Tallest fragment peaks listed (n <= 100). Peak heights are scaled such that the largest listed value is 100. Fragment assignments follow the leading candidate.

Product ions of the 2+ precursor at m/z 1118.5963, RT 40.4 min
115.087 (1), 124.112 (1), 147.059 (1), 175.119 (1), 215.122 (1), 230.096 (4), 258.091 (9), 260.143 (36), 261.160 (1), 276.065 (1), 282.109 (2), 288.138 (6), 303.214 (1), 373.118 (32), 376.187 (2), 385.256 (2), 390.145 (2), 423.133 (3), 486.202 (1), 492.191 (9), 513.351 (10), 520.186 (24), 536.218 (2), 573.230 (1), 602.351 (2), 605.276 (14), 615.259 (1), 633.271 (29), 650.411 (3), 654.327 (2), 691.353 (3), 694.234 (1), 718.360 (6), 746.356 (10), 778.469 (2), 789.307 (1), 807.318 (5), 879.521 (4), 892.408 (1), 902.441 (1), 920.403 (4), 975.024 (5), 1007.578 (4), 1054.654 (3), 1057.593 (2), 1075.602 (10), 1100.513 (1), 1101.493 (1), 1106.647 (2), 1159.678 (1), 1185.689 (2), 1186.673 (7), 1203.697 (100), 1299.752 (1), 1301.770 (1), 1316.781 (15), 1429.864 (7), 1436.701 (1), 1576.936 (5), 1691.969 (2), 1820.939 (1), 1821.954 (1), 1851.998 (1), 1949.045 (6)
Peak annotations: 303.214 -> y2+ +RK | 513.351 -> y4+ +PI | 650.411 -> y5+ +H | 778.469 -> y6+ +Q | 879.521 -> y7+ +T | 1007.578 -> y8+ +Q | 1106.647 -> y9+ +V | 1203.697 -> y10+ +P | 602.351 -> y10++ | 1316.781 -> y11+ +I | 1429.864 -> y12+ +L | 1576.936 -> y13+ +F | 1691.969 -> y14+ +D | 1851.998 -> y15+ +C(cam) | 1949.045 -> y16+ +P | 975.024 -> y16++ | 288.138 -> b2+ +(carb)-MI | 807.318 -> b6+ | 920.403 -> b7+ +L | 1185.689 -> y10-H2O+ | 1186.673 -> y10-NH3+ | 1299.752 -> y11-NH3+ | 789.307 -> b6-H2O+ | 147.059 -> a1+ | 260.143 -> a2+ | 892.408 -> a7+ | 230.096 -> int PC(cam)-CO | 258.091 -> int PC(cam) | 261.160 -> int FL | 276.065 -> int C(cam)D | 373.118 -> int PC(cam)D | 376.187 -> int DFL | 423.133 -> int C(cam)DF | 486.202 -> int IPC(cam)D | 520.186 -> int PC(cam)DF | 536.218 -> int C(cam)DFL | 633.271 -> int PC(cam)DFL | 691.353 -> int PVQTQH | 746.356 -> int PC(cam)DFLI
Proposed sequence: (carb)-MIPC(cam)DFLIPVQTQHPIRK, very strong, 99%
Modified residues: carbamylation on the N-terminus and carbamidomethylation on C4 | Mass error: +5.5 ppm | Share of listed intensity explained: 84% | Species: Homo sapiens | Neutral mass: 2235.178 Da | Residues the ladder does not order: M1-I2, P15-I16, R17-K18

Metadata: Material from Homo sapiens was analysed. Sample conditions: clinical group: histologically normal; time: fetal; material: testis; extract: SDS-PAGE gel protein fractionation; method: gel fractionation, LTQ Orbitrap Velos; fraction: 10. The peptides come from proteins digested with trypsin. Precursors were fragmented using HCD.